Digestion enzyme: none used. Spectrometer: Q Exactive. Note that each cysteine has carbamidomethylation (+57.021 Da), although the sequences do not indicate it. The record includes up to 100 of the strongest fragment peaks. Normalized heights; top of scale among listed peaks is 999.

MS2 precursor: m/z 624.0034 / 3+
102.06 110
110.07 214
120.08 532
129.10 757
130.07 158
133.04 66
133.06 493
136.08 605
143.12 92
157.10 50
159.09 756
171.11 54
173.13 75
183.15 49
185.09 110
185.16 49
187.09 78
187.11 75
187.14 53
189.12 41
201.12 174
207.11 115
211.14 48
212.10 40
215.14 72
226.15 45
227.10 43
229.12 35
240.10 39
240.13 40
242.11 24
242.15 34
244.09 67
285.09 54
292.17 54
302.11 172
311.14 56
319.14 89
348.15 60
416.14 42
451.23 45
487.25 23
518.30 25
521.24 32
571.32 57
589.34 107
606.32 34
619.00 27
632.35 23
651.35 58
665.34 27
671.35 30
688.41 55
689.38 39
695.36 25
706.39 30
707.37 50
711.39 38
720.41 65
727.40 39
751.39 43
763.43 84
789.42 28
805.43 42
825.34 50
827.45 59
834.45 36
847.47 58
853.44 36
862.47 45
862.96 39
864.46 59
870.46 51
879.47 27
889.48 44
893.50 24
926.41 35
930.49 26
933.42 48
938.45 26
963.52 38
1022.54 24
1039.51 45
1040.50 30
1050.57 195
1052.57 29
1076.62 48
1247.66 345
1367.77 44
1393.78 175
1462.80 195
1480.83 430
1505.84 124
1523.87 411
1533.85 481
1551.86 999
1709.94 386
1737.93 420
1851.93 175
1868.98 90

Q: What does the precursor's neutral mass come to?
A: Multiplying (m/z − 1.00728) by 3 gives a neutral mass of 1868.988 Da.

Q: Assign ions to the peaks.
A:
| m/z | ion |
|---|---|
| 133.06 | y1 |
| 319.14 | y2 |
| 185.09 | b2 |
| 348.15 | b3 |
| 589.34 | b5 |
| 688.41 | b6 |
| 1393.78 | b12 |
| 1480.83 | b13 |
| 1551.86 | b14 |
| 1737.93 | b15 |
| 302.11 | y2-17 |
| 1505.84 | y13-17 |
| 834.45 | y14-18^2+ |
| 870.46 | y15-17^2+ |
| 571.32 | b5-18 |
| 1462.80 | b13-18 |
| 1533.85 | b14-18 |
| 157.10 | a2 |
| 1523.87 | a14 |
| 1709.94 | a15 |
| 292.17 | YK internal |
| 102.06 | immonium E |
| 110.07 | immonium H |
| 136.08 | immonium Y |
| 159.09 | immonium W |

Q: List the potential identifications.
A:
1. [Acetyl]-AAYKLVLIRHGESAWN [secure, 99%]